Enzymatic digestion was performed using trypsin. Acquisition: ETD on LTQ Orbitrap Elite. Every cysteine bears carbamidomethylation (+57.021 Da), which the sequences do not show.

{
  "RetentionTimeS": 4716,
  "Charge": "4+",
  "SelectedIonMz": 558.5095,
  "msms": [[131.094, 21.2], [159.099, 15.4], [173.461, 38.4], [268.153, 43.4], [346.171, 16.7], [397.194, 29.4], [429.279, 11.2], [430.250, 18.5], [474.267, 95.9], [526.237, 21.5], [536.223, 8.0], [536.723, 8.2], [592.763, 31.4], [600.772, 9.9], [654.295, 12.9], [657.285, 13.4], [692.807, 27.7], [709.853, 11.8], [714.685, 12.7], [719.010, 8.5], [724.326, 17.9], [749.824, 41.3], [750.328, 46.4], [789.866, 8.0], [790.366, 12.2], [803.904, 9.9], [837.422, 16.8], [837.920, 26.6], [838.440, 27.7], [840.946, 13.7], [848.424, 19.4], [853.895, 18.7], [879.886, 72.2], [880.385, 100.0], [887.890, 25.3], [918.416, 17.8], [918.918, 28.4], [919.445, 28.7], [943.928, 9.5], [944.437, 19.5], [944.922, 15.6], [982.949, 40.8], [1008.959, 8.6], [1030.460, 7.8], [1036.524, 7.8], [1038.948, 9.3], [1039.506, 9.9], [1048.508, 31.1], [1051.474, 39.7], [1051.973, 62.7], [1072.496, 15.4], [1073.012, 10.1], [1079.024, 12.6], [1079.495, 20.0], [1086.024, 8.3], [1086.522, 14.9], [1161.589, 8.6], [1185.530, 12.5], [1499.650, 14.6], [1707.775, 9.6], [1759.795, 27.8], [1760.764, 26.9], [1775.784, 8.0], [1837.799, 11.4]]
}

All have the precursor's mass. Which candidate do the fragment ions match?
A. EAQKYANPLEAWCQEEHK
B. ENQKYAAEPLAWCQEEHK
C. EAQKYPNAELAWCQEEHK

The answer is EAQKYPNAELAWCQEEHK, option C.

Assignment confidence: secure
Ion assignments: z1 = 131.09 | z2 = 268.15 | z3 = 397.19 | z4 = 526.24 | z5 = 654.30 | z8^2+ = 536.22 | z9^2+ = 592.76 | z10^2+ = 657.29 | z11^2+ = 692.81 | z12^2+ = 749.82 | z14^2+ = 879.89 | z15^2+ = 943.93 | c3 = 346.17 | c4 = 474.27 | c7 = 848.42 | c8 = 919.45 | c9 = 1048.51 | c10 = 1161.59 | c12^2+ = 709.85 | c13^2+ = 789.87 | c14^2+ = 853.90 | c15^2+ = 918.42 | c16^2+ = 982.95 | c17^2+ = 1051.47 | z9+1 = 1185.53 | z12+1 = 1499.65 | z8^2+ isotope = 536.72 | z12^2+ isotope = 750.33 | c13^2+ isotope = 790.37 | z14^2+ isotope = 880.39 | c15^2+ isotope = 918.92 | z15^2+ isotope = 944.44 | c17^2+ isotope = 1051.97